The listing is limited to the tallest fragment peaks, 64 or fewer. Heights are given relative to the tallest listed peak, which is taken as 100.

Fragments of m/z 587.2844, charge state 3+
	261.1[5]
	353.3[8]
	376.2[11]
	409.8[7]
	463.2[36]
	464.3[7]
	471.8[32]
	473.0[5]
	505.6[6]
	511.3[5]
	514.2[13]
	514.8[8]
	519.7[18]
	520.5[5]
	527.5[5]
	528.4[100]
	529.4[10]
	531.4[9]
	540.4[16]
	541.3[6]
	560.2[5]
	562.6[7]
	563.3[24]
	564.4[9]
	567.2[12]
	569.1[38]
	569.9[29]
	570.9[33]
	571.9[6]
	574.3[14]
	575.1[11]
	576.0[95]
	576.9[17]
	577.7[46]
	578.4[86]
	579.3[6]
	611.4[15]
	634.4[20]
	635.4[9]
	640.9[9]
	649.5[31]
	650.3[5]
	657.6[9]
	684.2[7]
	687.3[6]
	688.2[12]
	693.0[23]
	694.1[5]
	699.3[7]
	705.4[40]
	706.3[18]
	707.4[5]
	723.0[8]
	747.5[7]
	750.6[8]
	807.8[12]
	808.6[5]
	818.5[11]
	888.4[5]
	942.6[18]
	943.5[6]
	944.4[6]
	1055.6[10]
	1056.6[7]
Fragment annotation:
mz,ion
261.1,y2
353.3,y6^2
376.2,y3
409.8,y7^2
463.2,y4
464.3,y4+i
471.8,b8^2
528.4,b9^2
531.4,y9^2
574.3,y5-H2O
576.0,b10-H2O^2
649.5,b11^2
687.3,y6-H2O
688.2,y12^2 or y6-NH3
693.0,b12^2
699.3,b6
705.4,y6
706.3,y6+i
750.6,b13^2
807.8,b14^2
818.5,y7
942.6,b8
943.5,b8+i
1055.6,b9
1056.6,b9+i
Top candidate: FHTEALNELLESDNK
Probability: 0.99
Molecular formula: C76H118N20O28 | Calculated monoisotopic mass: 1758.8424 Da | Mass error: -6.3 ppm | Explained intensity: 50% | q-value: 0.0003 | Source protein: Eukaryotic release factor 1 (CHLRE_13g587050v5, Q8VZZ5) | Protein positions: 130-144 | Organism: Chlamydomonas reinhardtii | Measured neutral mass: 1758.831 Da | Residues whose order the peaks leave open: F1-L6, N7-E8, L10-E11

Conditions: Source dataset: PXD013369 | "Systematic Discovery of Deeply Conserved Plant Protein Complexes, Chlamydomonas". Biological source: Chlamydomonas reinhardtii. Recorded for this sample: run type: fraction series; strain: UTEX 2337 (cell wall-less); material: whole cells; extract: nuclear extract (CelLytic PN kit); method: size exclusion fractionation (BioSep-SEC-s4000), Orbitrap Fusion; fraction: 34. Proteins were digested with trypsin. Fragments were measured at unit resolution, so match them within 0.5 m/z.